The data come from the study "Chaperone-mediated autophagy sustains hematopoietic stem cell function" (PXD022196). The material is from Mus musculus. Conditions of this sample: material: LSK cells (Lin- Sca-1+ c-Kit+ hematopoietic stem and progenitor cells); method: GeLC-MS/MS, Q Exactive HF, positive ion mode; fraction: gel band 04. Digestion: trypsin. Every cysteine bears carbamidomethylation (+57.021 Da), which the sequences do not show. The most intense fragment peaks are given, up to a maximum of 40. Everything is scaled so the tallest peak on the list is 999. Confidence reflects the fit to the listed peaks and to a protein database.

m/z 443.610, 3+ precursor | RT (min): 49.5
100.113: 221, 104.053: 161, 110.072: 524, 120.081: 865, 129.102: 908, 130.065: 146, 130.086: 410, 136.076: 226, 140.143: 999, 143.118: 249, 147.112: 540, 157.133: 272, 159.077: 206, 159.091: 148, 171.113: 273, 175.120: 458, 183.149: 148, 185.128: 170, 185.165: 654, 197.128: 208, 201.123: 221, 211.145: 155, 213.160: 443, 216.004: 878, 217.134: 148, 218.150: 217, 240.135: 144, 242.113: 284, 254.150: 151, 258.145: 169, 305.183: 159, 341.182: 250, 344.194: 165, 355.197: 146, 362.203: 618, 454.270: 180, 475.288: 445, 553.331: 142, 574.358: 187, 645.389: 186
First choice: LVTGTVLAVLGSAK [high, 99%]
Chemical formula: C60H109N15O18
Calculated mass: 1327.8075 Da
Explained intensity: 44%
Backbone bonds with an ion: 8 of 13
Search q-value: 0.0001
Protein's organism: Mus musculus
Measured neutral mass: 1327.808 Da
Identified fragments: 129.102 y1-H2O, 130.086 y1-NH3, 147.112 y1, 185.165 a2, 201.123 y2-NH3, 213.160 b2, 218.150 y2, 240.135 internal VTG-H2O, 258.145 internal VTG, 305.183 y3, 344.194 y4-H2O, 362.203 y4, 454.270 b5-H2O, 475.288 y5, 553.331 b6-H2O, 574.358 y6, 645.389 y7